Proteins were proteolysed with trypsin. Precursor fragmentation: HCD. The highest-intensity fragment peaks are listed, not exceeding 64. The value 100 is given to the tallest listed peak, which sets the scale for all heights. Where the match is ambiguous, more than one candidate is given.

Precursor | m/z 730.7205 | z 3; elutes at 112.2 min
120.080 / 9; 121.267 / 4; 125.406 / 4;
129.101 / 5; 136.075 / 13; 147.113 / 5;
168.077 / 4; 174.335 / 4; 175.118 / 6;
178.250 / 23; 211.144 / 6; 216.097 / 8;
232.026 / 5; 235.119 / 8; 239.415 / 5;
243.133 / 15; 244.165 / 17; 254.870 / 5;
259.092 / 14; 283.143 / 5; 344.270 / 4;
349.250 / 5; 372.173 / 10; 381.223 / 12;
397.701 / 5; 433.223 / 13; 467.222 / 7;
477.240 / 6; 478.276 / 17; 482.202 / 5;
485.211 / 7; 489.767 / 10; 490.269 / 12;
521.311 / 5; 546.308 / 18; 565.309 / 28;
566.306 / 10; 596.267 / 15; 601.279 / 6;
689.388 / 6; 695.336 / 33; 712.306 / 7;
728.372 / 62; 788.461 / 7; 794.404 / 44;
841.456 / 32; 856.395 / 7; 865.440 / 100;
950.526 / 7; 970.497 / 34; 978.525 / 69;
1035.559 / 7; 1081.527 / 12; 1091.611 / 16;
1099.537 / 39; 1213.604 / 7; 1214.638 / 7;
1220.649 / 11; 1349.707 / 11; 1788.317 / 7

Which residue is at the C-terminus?
Lysine, K.

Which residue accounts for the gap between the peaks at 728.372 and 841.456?
The gap amounts to 113.084; the matching residue is leucine or isoleucine (L/I) at residue mass 113.084.

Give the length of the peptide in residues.
Residue count: 19.

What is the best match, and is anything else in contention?
[Acetyl]-SSIHEVVALIEELYSPHPK [99%]

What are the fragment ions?
y1-H2O (129.101), imm(Y) (136.075), y1 (147.113), int. PH (235.119), int. IE (243.133), y2 (244.165), int. EE (259.092), y3 (381.223), b7²⁺ (397.701), b8²⁺ (433.223), b4 (467.222), y8-NH3²⁺ (477.240), y4 (478.276), int. YSPH (485.211), b9²⁺ (489.767), b9²⁺ M+1 (490.269), b10²⁺ (546.308), y5 (565.309), b5 (596.267), b6 (695.336), y6 (728.372), b7 (794.404), y7 (841.456), b8 (865.440), a9 (950.526), y8 (970.497), b9 (978.525), y9-H2O (1081.527), b10 (1091.611), y9 (1099.537), b11 (1220.649), b12 (1349.707)

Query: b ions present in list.
b4, b5, b6, b7, b8, b9, b10, b11 and b12.